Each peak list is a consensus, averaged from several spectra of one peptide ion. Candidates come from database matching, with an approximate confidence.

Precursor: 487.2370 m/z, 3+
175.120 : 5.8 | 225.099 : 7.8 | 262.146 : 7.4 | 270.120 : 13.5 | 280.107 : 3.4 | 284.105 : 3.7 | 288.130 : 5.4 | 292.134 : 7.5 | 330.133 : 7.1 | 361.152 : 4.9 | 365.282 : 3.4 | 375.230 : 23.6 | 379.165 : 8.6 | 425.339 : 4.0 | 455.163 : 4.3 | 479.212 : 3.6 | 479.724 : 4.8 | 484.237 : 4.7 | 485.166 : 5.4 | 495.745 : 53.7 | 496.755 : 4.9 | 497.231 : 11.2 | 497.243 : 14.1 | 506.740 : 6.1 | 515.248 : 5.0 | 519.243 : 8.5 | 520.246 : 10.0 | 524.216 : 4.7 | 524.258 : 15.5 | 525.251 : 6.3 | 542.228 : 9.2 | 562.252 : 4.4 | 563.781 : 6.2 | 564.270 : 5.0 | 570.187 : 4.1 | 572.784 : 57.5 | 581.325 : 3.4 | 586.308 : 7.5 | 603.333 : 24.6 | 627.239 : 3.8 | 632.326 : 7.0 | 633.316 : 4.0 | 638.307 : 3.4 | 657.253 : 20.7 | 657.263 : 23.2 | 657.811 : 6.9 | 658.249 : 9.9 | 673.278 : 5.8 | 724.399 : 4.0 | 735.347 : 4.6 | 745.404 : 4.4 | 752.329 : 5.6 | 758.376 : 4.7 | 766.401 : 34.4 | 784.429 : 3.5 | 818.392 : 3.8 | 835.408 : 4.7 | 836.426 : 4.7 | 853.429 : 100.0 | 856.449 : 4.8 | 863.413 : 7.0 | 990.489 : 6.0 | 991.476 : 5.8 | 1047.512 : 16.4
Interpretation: EWPGHSYDLLSR, probability 0.99
Intensity explained: 65%
Bond coverage: 9 of 11
Residues whose order the peaks leave open: E1-W2, D8-L9
Marked peaks:
- y(7), 853.429
- y(10)++, 572.784
- y(8)++, 495.745
- y(6), 766.401
- y(5), 603.333
- y(3), 375.230
- internal PGHSYD, 657.253
- y(9), 1047.512
- y(9)++, 524.258
- internal PGHSYD M+1, 658.249
- internal PGHSY, 542.228
- internal PGHS, 379.165
- internal HS, 225.099
- y(5)-NH3, 586.308
- internal PGH, 292.134
- y(2), 262.146
- y(10)-H2O++, 563.781
- y(8), 990.489
- y(8) M+1, 991.476
- y(1), 175.120
- a(2), 288.130
- y(9)-H2O++, 515.248
- y(10)-NH3++, 564.270
- internal SYDL, 479.212

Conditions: The origin of the sample is Zea mays. Fragmentation type: CID.